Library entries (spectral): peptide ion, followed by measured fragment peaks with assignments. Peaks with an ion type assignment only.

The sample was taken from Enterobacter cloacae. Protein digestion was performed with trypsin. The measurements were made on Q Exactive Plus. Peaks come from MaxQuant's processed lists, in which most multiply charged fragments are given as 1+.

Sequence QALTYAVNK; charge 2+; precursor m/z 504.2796
72.082 = 34 [imm. V]
84.045 = 17 [imm. Q-NH3]
84.082 = 20 [imm. K-NH3]
86.097 = 100 [imm. L/I]
101.072 = 21 [a1]
129.103 = 42 [y1-H2O]
136.076 = 23 [imm. Y]
147.113 = 22 [y1]
172.108 = 17 [a2]
182.093 = 22 [b2-H2O]
261.156 = 48 [y2]
360.226 = 16 [y3]
397.209 = 15 [b4-NH3]
431.263 = 33 [y4]
594.326 = 39 [y5]
630.325 = 32 [b6-H2O]
695.374 = 43 [y6]
808.456 = 18 [y7]
Conf.: 99%

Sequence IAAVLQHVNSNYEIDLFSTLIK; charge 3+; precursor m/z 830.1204
185.129 = 54 [b2]
242.151 = 10 [internal-LQ]
256.166 = 41 [b3]
260.198 = 14 [y2]
293.114 = 11 [internal-YE]
327.241 = 17 [a4]
355.235 = 20 [b4]
474.332 = 10 [y4]
561.362 = 28 [y5]
708.433 = 49 [y6]
733.443 = 12 [b7]
821.517 = 37 [y7]
832.505 = 24 [b8]
936.544 = 100 [y8]
946.548 = 15 [b9]
946.993 = 11 [y16²⁺]
1049.629 = 77 [y9]
1130.606 = 15 [b11-NH3]
1147.625 = 46 [b11]
1178.669 = 50 [y10]
1310.688 = 36 [b12]
1341.733 = 19 [y11]
1422.708 = 15 [b13-NH3]
1439.733 = 25 [b13]
1656.849 = 23 [y14]
1755.917 = 11 [y15]
2003.026 = 12 [y17-H2O]
2287.205 = 14 [y20-NH3]
2304.226 = 29 [y20]
2375.271 = 21 [y21]
Conf.: 99%